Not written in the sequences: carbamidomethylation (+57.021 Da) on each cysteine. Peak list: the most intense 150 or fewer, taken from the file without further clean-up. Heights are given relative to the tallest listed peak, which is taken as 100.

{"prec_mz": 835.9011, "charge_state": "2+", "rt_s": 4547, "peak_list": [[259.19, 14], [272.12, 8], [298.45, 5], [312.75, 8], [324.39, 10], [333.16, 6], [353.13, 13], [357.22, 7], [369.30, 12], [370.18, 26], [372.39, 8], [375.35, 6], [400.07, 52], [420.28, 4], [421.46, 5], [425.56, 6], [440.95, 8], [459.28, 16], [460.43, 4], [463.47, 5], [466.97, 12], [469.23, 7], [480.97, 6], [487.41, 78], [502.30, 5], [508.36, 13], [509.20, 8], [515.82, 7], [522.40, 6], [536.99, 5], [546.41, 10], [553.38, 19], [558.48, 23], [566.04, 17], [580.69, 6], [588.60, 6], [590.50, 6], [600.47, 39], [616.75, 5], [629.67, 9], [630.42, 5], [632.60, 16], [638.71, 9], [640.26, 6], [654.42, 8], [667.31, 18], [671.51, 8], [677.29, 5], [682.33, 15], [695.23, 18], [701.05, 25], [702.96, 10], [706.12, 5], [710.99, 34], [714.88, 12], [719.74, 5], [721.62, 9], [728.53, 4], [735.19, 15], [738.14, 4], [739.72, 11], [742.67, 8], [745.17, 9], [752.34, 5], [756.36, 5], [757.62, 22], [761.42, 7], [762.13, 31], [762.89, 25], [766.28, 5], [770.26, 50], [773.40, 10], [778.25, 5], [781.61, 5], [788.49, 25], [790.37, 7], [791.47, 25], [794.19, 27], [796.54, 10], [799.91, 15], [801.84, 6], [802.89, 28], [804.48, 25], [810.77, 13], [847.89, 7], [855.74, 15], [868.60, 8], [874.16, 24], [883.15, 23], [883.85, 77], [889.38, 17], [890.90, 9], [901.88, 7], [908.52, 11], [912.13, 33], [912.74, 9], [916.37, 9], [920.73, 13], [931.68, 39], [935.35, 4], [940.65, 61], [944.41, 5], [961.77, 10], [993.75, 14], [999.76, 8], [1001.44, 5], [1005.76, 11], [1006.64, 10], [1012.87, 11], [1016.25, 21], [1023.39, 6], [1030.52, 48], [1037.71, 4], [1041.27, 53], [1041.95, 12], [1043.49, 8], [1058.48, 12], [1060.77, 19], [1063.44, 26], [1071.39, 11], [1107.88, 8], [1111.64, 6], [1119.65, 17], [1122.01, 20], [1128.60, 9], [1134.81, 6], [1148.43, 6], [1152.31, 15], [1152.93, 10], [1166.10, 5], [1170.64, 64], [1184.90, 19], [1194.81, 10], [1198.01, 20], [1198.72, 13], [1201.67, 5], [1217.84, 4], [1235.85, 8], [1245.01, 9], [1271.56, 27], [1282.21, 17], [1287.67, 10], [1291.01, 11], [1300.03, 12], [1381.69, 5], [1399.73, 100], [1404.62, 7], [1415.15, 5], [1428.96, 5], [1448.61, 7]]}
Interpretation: EIEEETGGPELSGAPR
Est. probability: 99%
Modified residues: none
Error: +4.9 ppm
Intensity explained: 27%
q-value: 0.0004
Measured neutral mass: 1669.788 Da
Order taken from the database: E1-E3, G8-E10, G13-A14, P15-R16
Peak identities: 272.12: y2+ +PR, 400.07: y4+ +GA, 487.41: y5+ +S, 600.47: y6+ +L, 883.85: y9+ +GPE, 940.65: y10+ +G, 1170.64: y12+ +ET, 372.39: b3+ +EIE, 630.42: b5+ +EE, 788.49: b7+ +TG, 1071.39: b10+ +GPE, 1271.56: b12+ +LS, 1399.73: b14+ +GA, 770.26: b7-H2O+, 1381.69: b14-H2O+

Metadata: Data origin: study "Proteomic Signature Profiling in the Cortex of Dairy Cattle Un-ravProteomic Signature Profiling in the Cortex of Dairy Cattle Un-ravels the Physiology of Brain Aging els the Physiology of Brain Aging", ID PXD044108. Derived from Bos taurus. Sample conditions: material: brain cortex; health: healthy; treatment: aged (16-24 years). Cleavage enzyme: trypsin. Instrument used: LTQ Orbitrap. Fragmentation used: CID. Fragment m/z values are accurate only to about 0.5.